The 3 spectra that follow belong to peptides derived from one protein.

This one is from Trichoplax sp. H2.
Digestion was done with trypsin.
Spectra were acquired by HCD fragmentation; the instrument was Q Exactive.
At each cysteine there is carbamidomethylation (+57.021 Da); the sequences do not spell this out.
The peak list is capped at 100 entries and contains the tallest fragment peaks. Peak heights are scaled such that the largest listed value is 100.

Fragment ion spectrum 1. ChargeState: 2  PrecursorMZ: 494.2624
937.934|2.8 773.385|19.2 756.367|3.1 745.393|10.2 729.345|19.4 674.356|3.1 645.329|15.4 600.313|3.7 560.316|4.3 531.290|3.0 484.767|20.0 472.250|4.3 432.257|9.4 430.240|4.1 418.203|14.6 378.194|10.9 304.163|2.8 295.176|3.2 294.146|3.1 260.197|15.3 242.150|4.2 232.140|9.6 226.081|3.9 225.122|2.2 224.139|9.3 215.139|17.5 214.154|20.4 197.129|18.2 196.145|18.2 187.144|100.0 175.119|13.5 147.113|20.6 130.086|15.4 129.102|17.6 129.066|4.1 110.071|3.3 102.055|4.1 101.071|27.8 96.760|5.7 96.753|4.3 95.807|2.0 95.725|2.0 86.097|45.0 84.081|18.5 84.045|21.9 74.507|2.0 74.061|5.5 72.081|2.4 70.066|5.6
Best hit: TLQNINER
Confidence: confident, 99%
Ion assignments:
  74.061 a1
  84.045 immonium E-H2O
  86.097 immonium L/I
  101.071 immonium Q
  102.055 immonium E
  175.119 y1
  187.144 a2
  197.129 b2-H2O
  215.139 b2
  304.163 y2
  378.194 y6-H2O(2+)
  418.203 y3
  531.290 y4
  645.329 y5
  756.367 y6-NH3
  773.385 y6
Likely interfering peptide: QIANQSIGR, charge 2, m/z 493.77; its peaks: y2 232.140, b2 242.150, y4 432.257, y5 560.316, y6 674.356, y7 745.393

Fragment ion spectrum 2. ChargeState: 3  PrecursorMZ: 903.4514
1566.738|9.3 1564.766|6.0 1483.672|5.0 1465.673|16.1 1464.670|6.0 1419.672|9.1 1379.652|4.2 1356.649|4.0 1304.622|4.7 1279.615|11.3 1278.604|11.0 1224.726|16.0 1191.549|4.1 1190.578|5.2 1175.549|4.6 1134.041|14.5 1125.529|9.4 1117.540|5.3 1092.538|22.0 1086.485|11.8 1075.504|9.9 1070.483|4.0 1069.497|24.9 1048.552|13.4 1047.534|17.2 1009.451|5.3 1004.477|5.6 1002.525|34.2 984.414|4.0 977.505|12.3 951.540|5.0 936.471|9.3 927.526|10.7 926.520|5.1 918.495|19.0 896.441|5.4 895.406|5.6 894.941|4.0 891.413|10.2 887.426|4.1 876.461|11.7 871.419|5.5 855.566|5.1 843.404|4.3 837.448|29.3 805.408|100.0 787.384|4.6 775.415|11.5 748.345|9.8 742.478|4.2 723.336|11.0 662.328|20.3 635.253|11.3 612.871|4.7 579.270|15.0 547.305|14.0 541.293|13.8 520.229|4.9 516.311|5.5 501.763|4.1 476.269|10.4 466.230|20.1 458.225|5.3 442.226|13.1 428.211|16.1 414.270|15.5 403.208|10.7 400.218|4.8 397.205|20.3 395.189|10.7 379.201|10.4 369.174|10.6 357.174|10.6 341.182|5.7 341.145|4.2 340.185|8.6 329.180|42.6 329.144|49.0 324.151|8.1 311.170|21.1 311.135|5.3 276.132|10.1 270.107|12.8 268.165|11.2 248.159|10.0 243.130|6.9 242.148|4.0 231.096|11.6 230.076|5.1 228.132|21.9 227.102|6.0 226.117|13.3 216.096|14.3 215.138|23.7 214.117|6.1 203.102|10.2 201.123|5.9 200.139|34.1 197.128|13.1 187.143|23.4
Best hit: LTNIESEINKFDEQELPELSTMK
Confidence: confident, 99%
Ion assignments:
  187.143 a2
  197.128 b2-H2O
  215.138 b2
  311.170 b3-H2O
  329.180 b3
  340.185 ELP internal
  357.174 NIE internal
  379.201 y3
  403.208 y7(2+)
  458.225 TNIE internal
  466.230 y4
  787.384 b7
  805.408 y7
  918.495 y8
  1047.534 y9
  1125.529 y19-NH3(2+)
  1134.041 y19(2+)
  1190.578 y20(2+)
  1304.622 y11
  1419.672 y12
  1566.738 y13

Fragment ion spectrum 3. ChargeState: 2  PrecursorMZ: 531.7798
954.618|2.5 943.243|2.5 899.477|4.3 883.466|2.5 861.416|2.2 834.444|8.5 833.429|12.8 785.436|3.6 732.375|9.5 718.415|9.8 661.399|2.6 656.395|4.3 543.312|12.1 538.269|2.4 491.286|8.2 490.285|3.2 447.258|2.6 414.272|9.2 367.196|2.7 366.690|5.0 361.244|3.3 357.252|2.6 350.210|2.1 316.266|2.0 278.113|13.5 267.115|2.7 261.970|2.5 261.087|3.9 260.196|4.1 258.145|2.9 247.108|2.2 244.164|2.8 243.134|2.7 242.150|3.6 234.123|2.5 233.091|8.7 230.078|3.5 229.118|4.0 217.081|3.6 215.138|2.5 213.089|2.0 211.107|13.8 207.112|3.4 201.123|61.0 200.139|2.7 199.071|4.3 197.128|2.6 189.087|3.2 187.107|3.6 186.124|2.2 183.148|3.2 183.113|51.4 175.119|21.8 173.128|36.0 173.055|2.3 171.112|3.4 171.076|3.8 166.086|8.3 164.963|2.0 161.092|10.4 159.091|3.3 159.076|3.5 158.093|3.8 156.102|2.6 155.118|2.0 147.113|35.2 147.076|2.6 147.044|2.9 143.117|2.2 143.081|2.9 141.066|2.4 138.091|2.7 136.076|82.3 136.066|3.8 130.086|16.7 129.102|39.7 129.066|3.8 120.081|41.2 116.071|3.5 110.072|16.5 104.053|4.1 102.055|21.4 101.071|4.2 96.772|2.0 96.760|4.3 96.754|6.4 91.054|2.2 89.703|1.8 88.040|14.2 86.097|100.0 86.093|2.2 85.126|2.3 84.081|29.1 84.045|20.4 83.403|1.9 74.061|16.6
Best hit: YNEIEGPLK
Confidence: fairly confident, 90%
Ion assignments:
  84.045 immonium E-H2O
  84.081 immonium K-NH3
  86.097 immonium L/I
  102.055 immonium E
  129.102 y1-H2O
  130.086 y1-NH3
  136.076 immonium Y
  147.113 y1
  260.196 y2
  261.087 b2-NH3
  278.113 b2
  357.252 y3
  414.272 y4
  543.312 y5
  656.395 y6
  785.436 y7
  899.477 y8

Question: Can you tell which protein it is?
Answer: Spectrin beta chain (TRIADDRAFT_33212, B3SCB9, Trichoplax adhaerens).